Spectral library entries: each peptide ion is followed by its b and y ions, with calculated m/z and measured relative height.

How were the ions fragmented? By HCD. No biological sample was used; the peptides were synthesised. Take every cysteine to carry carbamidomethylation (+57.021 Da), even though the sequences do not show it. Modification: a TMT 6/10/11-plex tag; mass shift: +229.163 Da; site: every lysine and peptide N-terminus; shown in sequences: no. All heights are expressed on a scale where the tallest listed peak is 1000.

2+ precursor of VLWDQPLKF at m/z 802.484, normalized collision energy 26
329.239 = 340 <b1>;
442.323 = 270 <b2>;
523.344 = 100 <y2>;
628.402 = 160 <b3>;
719.945 = 570 <b8²⁺>;
733.481 = 430 <y4>;
743.429 = 1000 <b4>;
861.540 = 590 <y5>;
871.488 = 220 <b5>;
976.567 = 230 <y6>;
1162.646 = 360 <y7>;
1275.730 = 370 <y8>

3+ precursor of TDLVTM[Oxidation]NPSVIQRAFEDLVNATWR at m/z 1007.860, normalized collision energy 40
175.119 = 390 <y1>;
331.218 = 120 <b1>;
361.198 = 80 <y2>;
446.245 = 1000 <b2>;
462.246 = 40 <y3>;
533.283 = 50 <y4>;
559.329 = 540 <b3>;
647.326 = 70 <y5>;
658.397 = 390 <b4>;
739.381 = 30 <y12²⁺>;
746.394 = 70 <y6>;
759.445 = 190 <b5>;
859.478 = 490 <y7>;
906.480 = 20 <b6>;
909.487 = 40 <y15²⁺>;
974.505 = 120 <y8>;
1001.529 = 130 <y17²⁺>;
1020.523 = 40 <b7>;
1058.550 = 30 <y18²⁺>;
1082.051 = 20 <b17²⁺>;
1103.548 = 60 <y9>;
1250.616 = 60 <y10>;
1321.654 = 140 <y11>

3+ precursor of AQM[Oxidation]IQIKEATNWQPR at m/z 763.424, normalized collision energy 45
175.119 = 490 <y1>;
272.172 = 600 <y2>;
301.207 = 1000 <b1>;
400.230 = 110 <y3>;
429.266 = 990 <b2>;
576.301 = 160 <b3>;
586.310 = 170 <y4>;
679.873 = 80 <y9²⁺>;
689.385 = 60 <b4>;
700.353 = 180 <y5>;
736.415 = 110 <y10²⁺>;
800.444 = 80 <y11²⁺>;
801.400 = 160 <y6>;
817.444 = 60 <b5>;
856.986 = 60 <y12²⁺>;
872.437 = 470 <y7>;
1001.480 = 310 <y8>;
1358.738 = 120 <y9>;
1471.822 = 60 <y10>;
1599.880 = 40 <y11>

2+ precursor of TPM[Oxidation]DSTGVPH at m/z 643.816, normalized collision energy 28
156.077 = 100 <y1>;
253.130 = 970 <y2>;
331.218 = 50 <b1>;
409.219 = 10 <y4>;
597.299 = 40 <y6>;
690.333 = 90 <b4>;
777.365 = 10 <b5>;
878.413 = 30 <b6>;
935.434 = 170 <b7>;
956.414 = 30 <y9>;
1034.503 = 1000 <b8>

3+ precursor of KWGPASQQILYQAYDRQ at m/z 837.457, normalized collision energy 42
147.076 = 130 <y1>;
294.218 = 260 <b1²⁺>;
303.178 = 1000 <y2>;
387.257 = 220 <b2²⁺>;
415.768 = 710 <b3²⁺>;
464.294 = 190 <b4²⁺>;
499.813 = 540 <b5²⁺>;
543.329 = 520 <b6²⁺>;
581.268 = 130 <y4>;
587.428 = 570 <b1>;
607.358 = 730 <b7²⁺>;
652.305 = 330 <y5>;
671.388 = 930 <b8²⁺>;
727.930 = 160 <b9²⁺>;
773.507 = 130 <b2>;
780.363 = 180 <y6>;
784.472 = 40 <b10²⁺>;
830.529 = 180 <b3>;
927.582 = 20 <b4>;
943.427 = 320 <y7>;
998.619 = 80 <b5>;
1056.511 = 310 <y8>;
1085.651 = 80 <b6>;
1169.595 = 150 <y9>;
1213.709 = 80 <b7>;
1297.654 = 60 <y10>;
1341.768 = 30 <b8>;
1425.712 = 20 <y11>;
1512.744 = 20 <y12>;
1680.834 = 20 <y14>;
1737.855 = 20 <y15>